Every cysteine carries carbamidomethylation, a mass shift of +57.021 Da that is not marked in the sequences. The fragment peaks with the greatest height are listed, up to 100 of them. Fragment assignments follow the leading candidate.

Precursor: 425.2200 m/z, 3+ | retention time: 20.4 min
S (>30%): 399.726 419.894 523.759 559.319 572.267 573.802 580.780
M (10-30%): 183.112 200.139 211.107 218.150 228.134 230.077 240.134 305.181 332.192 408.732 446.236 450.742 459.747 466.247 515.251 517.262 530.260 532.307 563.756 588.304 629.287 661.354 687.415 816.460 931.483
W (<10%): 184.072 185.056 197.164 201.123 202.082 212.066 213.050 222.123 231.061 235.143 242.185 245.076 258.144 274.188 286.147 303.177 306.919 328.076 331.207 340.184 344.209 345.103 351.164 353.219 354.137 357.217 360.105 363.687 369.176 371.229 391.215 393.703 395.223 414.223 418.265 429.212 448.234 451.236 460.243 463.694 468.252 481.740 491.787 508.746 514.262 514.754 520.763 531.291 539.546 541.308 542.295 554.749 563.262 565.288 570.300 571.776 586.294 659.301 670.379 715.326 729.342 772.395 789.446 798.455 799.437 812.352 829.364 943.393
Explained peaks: 218.150 y2+ +AK, 332.192 y3+ +N, 446.236 y4+ +N, 559.319 y5+ +L, 687.415 y6+ +K, 344.209 y6++, 816.460 y7+ +E, 408.732 y7++, 931.483 y8+ +D, 466.247 y8++, 523.759 y9++ +D, 580.780 y10++ +N, 228.134 b2+ +LN, 715.326 b6+, 201.123 y2-NH3+, 429.212 y4-NH3+, 542.295 y5-NH3+, 799.437 y7-NH3+, 399.726 y7-H2O++, 514.754 y9-H2O++, 571.776 y10-H2O++, 572.267 y10-NH3++, 211.107 b2-NH3+, 200.139 a2+, 202.082 ND-CO internal, 230.077 ND internal, 231.061 DD internal, 240.134 EK-H2O internal, 242.185 KL internal, 245.076 DE internal, 258.144 EK internal, 345.103 NDD internal, 353.219 EKL-H2O internal, 360.105 DDE internal, 371.229 EKL internal
Assignment: LNDDEKLNNAK
Assignment confidence: 0.99
Alternative assignments: none close
Elemental formula: C52H88N16O21 | Mass error: +5.6 ppm | Bonds covered: 9 of 10 | Protein: Plastin-2 (LCP1, P13796) | Location: 574-584 | Protein's organism: Homo sapiens | Precursor neutral mass: 1272.638 Da

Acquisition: Material from Homo sapiens was analysed. The sample: material: exosomes (extracellular vesicles) from AML blasts; clinical group: acute myeloid leukemia; method: LC-MS/MS, Q Exactive. Spectra were acquired by HCD fragmentation.